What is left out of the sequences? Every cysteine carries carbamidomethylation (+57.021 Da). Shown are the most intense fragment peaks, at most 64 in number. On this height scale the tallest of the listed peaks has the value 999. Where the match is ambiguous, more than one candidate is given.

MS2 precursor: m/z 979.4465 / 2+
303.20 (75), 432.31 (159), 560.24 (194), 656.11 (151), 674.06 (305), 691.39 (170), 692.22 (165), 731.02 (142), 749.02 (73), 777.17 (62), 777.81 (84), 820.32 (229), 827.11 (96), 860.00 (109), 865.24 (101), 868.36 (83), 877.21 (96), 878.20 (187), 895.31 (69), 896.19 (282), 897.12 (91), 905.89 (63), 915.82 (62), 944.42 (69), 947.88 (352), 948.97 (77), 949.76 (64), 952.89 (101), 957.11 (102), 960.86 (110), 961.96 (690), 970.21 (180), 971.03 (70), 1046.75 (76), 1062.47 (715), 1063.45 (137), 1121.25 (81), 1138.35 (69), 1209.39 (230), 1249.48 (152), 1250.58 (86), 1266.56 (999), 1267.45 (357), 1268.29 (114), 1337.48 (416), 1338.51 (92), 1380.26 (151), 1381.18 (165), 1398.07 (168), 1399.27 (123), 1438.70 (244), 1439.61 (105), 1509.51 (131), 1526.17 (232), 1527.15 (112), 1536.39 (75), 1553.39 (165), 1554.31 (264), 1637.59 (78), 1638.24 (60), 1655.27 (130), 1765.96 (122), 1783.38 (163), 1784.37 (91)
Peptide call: GFTVDTAGFNQEMQEQR
Estimated probability: 0.99
Elemental formula: C82H124N24O30S
Precursor error: +7.6 ppm
Order not shown by the fragments: G1-F2, N10-Q11, Q16-R17
Peak identities: 1266.56 [y10]; 1062.47 [y8]; 1337.48 [y11]; 674.06 [b7-H2O or y5-NH3]; 896.19 [b9]; 1438.70 [y12]; 1209.39 [y9]; 820.32 [y6]; 560.24 [y4]; 878.20 [b9-H2O]; 970.21 [parent-H2O(2+)]; 691.39 [y5]; 1553.39 [y13]; 432.31 [y3]; 1249.48 [b12-H2O or y10-NH3]; 1063.45 [y8 iso1]; 1509.51 [b14-NH3]; 1439.61 [y12 iso1]; 827.11 [y14(2+)]; 877.21 [y15(2+)]; 1338.51 [y11 iso1]; 897.12 [b9 iso1]; 868.36 [a9 or y15-H2O(2+)]; 1121.25 [b11-NH3]; 1637.59 [b15-H2O]; 1536.39 [y13-NH3]; 303.20 [y2]; 749.02 [b8]; 1138.35 [b11]; 777.17 [y13(2+)]

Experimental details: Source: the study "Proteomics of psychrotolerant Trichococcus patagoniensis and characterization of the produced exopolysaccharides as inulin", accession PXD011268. Sample origin: Trichococcus patagoniensis. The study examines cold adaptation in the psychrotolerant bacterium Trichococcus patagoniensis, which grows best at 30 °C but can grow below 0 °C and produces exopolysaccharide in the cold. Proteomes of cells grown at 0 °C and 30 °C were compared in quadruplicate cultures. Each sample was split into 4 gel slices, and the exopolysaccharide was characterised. Recorded for this sample: strain: DSM 18806T; material: cells; treatment: growth at 30 °C; extract: French press lysate, in-gel tryptic digest; fraction: gel slice a. Digested with trypsin. Data were collected with CID fragmentation on LTQ Orbitrap. The fragment scans are low resolution (about ±0.5 m/z).